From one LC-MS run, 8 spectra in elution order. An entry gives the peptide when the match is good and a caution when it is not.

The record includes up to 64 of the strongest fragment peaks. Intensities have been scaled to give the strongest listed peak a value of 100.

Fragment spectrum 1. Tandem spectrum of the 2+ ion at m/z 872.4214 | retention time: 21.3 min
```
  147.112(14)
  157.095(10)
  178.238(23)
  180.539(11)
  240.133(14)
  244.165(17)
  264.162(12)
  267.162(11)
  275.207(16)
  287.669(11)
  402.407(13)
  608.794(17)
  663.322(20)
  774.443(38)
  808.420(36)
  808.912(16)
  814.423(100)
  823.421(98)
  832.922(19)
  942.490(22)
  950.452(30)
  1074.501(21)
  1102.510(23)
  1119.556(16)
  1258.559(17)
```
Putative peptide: GVVRPSMSQC[Carbamidomethyl]SS[Phospho]LKK
Chance of being right: 55%
Next best: GVVRPSMSQC[Carbamidomethyl]S[Phospho]SLKK, 40%
Positional isomers that this scan does not fully resolve.
Precursor neutral mass: 1742.828 Da
Marked peaks for the first candidate: b8+ (814.423), precursor-H3PO4++ (823.421), b10+ (1102.510), b9+ (942.490), b12-H3PO4+ (1258.559), y2+ (275.207), y1+ (147.112), b2+ (157.095)

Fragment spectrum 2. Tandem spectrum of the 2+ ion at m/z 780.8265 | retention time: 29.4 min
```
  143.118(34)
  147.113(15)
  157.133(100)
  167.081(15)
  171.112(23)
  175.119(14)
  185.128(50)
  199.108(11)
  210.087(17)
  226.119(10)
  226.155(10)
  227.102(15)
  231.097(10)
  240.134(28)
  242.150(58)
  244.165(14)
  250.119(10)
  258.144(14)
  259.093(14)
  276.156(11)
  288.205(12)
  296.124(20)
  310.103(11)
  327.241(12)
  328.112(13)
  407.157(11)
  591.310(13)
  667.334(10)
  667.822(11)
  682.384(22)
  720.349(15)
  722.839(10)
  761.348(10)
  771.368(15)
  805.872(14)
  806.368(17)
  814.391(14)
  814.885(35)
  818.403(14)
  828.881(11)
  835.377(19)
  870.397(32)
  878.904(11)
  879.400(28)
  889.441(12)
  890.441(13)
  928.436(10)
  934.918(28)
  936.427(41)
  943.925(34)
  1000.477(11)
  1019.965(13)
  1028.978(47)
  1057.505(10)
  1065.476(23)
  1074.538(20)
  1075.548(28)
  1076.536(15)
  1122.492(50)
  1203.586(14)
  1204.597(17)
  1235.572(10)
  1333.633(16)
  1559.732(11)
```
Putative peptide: AS[Phospho]SLGETDESSELR
Chance of being right: 60%
Next best: ASS[Phospho]LGETDESSELR, 35%
Positional isomers that this scan does not fully resolve.
Precursor neutral mass: 1559.638 Da
Marked peaks for the first candidate: y10+ (1122.492), y8+ (936.427), y9+ (1065.476), y7+ (835.377), y6+ (720.349), y1+ (175.119), y5+ (591.310), y2+ (288.205), y11+ (1235.572)

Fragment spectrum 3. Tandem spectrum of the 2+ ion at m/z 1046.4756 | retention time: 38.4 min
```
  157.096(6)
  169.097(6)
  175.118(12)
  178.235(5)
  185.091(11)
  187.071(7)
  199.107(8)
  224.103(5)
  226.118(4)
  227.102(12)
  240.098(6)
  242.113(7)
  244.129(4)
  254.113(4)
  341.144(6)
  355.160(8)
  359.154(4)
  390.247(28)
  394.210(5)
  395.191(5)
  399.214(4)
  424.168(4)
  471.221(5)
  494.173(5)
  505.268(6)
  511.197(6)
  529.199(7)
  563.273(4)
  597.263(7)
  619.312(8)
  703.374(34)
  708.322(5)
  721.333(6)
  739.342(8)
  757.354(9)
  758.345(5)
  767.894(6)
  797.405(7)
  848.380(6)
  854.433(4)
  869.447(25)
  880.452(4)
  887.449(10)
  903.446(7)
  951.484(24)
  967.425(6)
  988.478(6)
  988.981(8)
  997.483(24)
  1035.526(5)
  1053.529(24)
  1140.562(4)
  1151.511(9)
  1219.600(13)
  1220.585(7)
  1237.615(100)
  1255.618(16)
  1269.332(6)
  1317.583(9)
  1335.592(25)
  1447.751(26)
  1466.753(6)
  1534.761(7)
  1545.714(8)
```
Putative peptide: MGPSSSPIPSPSPS[Phospho]PTDSKR
Chance of being right: 90%
Next best: MGPSSSPIPSPS[Phospho]PSPTDSKR, 5%
Positional isomers that this scan does not fully resolve.
Precursor error: +1.1 ppm | Share of listed intensity explained: 63% | Precursor neutral mass: 2090.937 Da | Stretches of unproven order: M1-S6, P7-I8, P9-S10, P11-S12, P13-S14, P15-T16, S18-K19
Marked peaks for the first candidate: y12-H3PO4+ (1237.615), y6+ (703.374), y3+ (390.247), y14-H3PO4+ (1447.751), y12+ (1335.592), y8-H3PO4+ (869.447), y10-H3PO4+ (1053.529), precursor-H3PO4++ (997.483), y1+ (175.118), int PS (185.091), b8+ (757.354), y12-H2O+ (1317.583), y10+ (1151.511), y14+ (1545.714), y12-H3PO4++ (619.312), int PT (199.107), b8-H2O+ (739.342), int GPS (242.113), b6-H2O+ (529.199), y18-H3PO4++ (903.446), y4+ (505.268), int PS-CO (157.096), y15-H3PO4++ (767.894), y8+ (967.425), int GPS-H2O (224.103), y11-H3PO4+ (1140.562), int PSSS (359.154)

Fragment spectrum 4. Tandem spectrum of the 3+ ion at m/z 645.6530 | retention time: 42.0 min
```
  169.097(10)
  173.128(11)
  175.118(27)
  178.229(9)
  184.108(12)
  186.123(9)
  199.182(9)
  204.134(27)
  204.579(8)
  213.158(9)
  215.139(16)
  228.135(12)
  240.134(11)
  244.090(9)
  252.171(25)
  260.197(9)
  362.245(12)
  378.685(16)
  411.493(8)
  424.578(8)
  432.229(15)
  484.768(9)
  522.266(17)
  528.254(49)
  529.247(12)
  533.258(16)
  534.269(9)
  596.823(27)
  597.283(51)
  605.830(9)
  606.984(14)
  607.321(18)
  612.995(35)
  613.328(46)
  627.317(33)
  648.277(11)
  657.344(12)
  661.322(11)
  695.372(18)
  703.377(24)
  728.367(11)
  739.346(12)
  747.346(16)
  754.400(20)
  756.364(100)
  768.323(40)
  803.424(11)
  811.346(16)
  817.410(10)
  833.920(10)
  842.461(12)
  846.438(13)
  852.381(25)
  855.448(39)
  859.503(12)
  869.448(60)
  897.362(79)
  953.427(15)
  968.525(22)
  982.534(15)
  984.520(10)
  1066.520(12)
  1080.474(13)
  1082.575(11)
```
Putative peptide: RANADVEIITPRS[Phospho]PMGK
Chance of being right: 99%
Next best: none
Precursor error: -3.8 ppm | Share of listed intensity explained: 49% | Precursor neutral mass: 1933.937 Da | Stretches of unproven order: R1-D5, P11-S13, P14-M15, G16-K17
Marked peaks: b7+ (756.364), b8+ (869.448), b5+ (528.254), precursor-H3PO4+++ 13C (613.328), y8-H3PO4+ (855.448), precursor-H3PO4+++ (612.995), b6+ (627.317), y2+ (204.134), y7+ (852.381), b13-H3PO4++ (703.377), y9-H3PO4+ (968.525), y7-H3PO4+ (754.400), b7++ (378.685), int IT (215.139), y4+ (432.229), y8+ (953.427), b9+ (982.534), y6-H3PO4+ (657.344), y9+ (1066.520), b7-NH3+ (739.346), a7+ (728.367), y11-H3PO4++ (605.830), y2-H2O+ (186.123), y9-H3PO4++ (484.768)

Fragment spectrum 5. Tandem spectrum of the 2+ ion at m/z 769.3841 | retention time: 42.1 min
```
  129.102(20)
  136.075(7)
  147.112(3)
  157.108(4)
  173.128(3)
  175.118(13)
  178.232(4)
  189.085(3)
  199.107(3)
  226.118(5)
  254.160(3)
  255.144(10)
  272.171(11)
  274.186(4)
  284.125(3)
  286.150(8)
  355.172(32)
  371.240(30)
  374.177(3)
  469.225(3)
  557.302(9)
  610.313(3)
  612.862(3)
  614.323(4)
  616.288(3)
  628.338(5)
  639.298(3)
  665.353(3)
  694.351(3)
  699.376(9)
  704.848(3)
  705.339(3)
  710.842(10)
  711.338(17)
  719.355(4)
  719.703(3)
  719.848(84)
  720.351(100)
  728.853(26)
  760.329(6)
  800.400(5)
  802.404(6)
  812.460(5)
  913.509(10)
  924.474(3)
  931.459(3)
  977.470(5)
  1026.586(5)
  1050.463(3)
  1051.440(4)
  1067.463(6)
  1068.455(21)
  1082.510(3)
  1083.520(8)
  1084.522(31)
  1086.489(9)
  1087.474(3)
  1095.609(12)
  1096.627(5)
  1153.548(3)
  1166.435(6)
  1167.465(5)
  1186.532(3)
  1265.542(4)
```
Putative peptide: SEKS[Phospho]LTLAAPGEVR
Chance of being right: 45%
Next best: S[Phospho]EKSLTLAAPGEVR, 45%
Positional isomers that this scan does not fully resolve.
Precursor neutral mass: 1536.754 Da
Marked peaks for the first candidate: y1+ (175.118), y11-H3PO4+ (1095.609), y9+ (913.509), y7+ (699.376), y5+ (557.302), y8+ (812.460), y6+ (628.338), y10+ (1026.586), y1-H2O+ (157.108), y2+ (274.186), a2+ (189.085)

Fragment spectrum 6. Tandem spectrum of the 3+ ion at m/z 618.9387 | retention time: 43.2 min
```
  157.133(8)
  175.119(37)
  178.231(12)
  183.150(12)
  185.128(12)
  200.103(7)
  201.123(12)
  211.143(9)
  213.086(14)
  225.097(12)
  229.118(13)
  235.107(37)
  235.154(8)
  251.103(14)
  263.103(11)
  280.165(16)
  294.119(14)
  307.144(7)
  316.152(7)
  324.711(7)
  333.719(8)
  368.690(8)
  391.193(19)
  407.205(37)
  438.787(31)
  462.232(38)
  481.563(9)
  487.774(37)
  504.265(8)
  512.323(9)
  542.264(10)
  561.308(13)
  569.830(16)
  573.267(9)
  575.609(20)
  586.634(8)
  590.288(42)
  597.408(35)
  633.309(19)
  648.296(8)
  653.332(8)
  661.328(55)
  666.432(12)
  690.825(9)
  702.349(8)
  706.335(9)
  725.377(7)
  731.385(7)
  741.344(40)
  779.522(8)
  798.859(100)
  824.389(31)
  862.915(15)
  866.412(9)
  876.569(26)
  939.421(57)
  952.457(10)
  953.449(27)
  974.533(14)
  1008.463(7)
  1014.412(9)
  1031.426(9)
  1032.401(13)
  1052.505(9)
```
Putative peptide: SHS[Phospho]LPNSLDYAQASER
Chance of being right: 90%
Next best: S[Phospho]HSLPNSLDYAQASER, 5%
Positional isomers that this scan does not fully resolve.
Precursor error: -0.1 ppm | Share of listed intensity explained: 35% | Precursor neutral mass: 1853.794 Da | Stretches of unproven order: S1-H2, S3-S7, S14-E15
Marked peaks for the first candidate: y8+ (939.421), y6+ (661.328), y5+ (590.288), y4+ (462.232), y1+ (175.119), b4-H3PO4+ (407.205), y7+ (824.389), y3+ (391.193), b3-H3PO4+ (294.119), b2+ (225.097), b9-NH3+ (1014.412), y9+ (1052.505), y5-NH3+ (573.267), b9+ (1031.426), b12-H3PO4++ (648.296), b5-H3PO4+ (504.265), int SLD (316.152)

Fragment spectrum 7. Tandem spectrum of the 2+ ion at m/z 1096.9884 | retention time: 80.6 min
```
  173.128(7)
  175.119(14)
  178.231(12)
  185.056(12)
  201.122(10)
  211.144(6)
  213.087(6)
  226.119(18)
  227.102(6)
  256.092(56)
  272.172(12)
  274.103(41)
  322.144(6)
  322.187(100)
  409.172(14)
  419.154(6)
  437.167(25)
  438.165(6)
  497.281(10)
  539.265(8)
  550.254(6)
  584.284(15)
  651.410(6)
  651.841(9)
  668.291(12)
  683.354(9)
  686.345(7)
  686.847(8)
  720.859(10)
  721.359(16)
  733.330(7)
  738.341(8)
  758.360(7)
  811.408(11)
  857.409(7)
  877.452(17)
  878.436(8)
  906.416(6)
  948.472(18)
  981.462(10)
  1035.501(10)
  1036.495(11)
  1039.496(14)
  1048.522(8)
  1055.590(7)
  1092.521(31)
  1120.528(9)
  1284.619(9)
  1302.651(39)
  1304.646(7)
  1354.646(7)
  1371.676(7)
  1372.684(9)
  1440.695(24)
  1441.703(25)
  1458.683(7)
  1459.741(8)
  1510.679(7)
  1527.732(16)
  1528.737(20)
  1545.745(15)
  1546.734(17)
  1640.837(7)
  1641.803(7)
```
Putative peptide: DSAYISSS[Phospho]PLGSHQVFDFR
Chance of being right: 99%
Next best: none
Precursor error: +2.1 ppm | Share of listed intensity explained: 54% | Precursor neutral mass: 2191.962 Da | Stretches of unproven order: D1-A3, S6-S8, P9-L10, F16-D17
Marked peaks: y2+ (322.187), b3-H2O+ (256.092), b3+ (274.103), y11+ (1302.651), y9+ (1092.521), b4+ (437.167), y7+ (948.472), y4+ (584.284), y14-H3PO4+ (1545.745), a4+ (409.172), y1+ (175.119), b2-H2O+ (185.056), y6+ (811.408), y8+ (1035.501), int IS (201.122), y12-H3PO4+ 13C (1372.684), y5+ (683.354), y11++ (651.841), y12-H3PO4++ 13C (686.847), int IS-CO (173.128), y12-H3PO4+ (1371.676), y12-H3PO4++ (686.345), b4-H2O+ (419.154), int PL (211.144), b5+ (550.254)

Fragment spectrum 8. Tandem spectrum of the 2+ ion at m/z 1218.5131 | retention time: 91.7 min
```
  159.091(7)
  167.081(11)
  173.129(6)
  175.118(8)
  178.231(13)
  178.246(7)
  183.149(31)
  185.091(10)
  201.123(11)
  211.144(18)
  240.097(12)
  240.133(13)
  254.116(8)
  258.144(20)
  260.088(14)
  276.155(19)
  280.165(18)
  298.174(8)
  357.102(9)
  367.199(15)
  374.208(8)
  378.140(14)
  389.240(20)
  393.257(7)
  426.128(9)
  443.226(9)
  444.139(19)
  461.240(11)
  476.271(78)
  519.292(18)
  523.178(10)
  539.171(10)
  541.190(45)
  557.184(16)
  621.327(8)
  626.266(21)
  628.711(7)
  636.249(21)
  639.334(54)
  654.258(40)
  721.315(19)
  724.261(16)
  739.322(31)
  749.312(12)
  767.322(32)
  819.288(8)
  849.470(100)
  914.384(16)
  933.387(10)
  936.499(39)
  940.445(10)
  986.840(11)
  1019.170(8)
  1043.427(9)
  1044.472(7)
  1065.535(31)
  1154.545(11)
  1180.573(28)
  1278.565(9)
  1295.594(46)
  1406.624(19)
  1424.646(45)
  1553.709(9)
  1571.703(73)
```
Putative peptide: [Acetyl]-ASGDDS[Phospho]PIFEDDESPLYSLEK
Chance of being right: 85%
Next best: none
Precursor error: +7.2 ppm | Share of listed intensity explained: 66% | Precursor neutral mass: 2435.012 Da | Stretches of unproven order: A1-I8, P15-L16, E20-K21
Marked peaks: y7+ (849.470), y4+ (476.271), y13+ (1571.703), y5+ (639.334), y11+ (1295.594), y12+ (1424.646), y8+ (936.499), b8-H3PO4+ (767.322), int PI-CO (183.149), y9+ (1065.535), y10+ (1180.573), y3+ (389.240), y2-H2O+ (258.144), y12-H2O+ (1406.624), y2+ (276.155), int PI (211.144), int SPL-H2O (280.165), b9-H3PO4+ (914.384), b6-H3PO4+ (557.184), int S[Phospho]PI (378.140), int SGD (260.088), b3-H2O+ (240.097), int SL (201.123), int SPLY (461.240), int SP-H2O (167.081), int SP (185.091), y13-H2O+ (1553.709), b10-H3PO4+ (1043.427), y11-NH3+ (1278.565), y5-H2O+ (621.327), int PLY (374.208), int SPL (298.174), int SL-CO (173.129)

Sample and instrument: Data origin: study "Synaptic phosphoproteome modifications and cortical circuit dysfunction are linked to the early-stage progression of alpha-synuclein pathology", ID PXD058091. The specimen is from Mus musculus. The sample: strain: C57; material: sensorimotor cortex homogenate; treatment: alpha-synuclein preformed fibrils; time: 3 months post-injection; extract: phosphopeptide enrichment (PolyMAC). Protease: trypsin. Instrument: Orbitrap Fusion Lumos (fragmentation by HCD).